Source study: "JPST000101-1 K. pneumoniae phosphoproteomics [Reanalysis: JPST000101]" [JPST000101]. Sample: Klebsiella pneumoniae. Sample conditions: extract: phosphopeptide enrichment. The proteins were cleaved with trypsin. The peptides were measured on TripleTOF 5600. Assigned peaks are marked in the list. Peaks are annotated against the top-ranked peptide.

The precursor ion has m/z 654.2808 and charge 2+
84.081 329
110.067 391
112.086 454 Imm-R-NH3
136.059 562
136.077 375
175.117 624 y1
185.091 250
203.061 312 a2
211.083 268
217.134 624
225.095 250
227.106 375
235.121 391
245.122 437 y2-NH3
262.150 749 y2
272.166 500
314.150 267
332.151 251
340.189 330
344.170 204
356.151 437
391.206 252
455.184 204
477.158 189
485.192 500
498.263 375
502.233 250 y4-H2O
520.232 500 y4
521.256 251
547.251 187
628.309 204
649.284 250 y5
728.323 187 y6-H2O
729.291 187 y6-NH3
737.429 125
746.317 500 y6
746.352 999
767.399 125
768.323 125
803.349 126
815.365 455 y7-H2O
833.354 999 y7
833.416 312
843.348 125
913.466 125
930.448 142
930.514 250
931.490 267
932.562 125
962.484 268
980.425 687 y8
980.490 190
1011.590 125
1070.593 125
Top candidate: DDPFSPEEESR [0.99]
PTMs: none; Explained intensity: 36%; Backbone bonds with an ion: 7 of 10; Protein: Esterase FrsA (frsA, A6T533); Residues: 365-375; Taxon: Klebsiella pneumoniae; Precursor neutral mass: 1306.547 Da; Order not shown by the fragments: D1-P3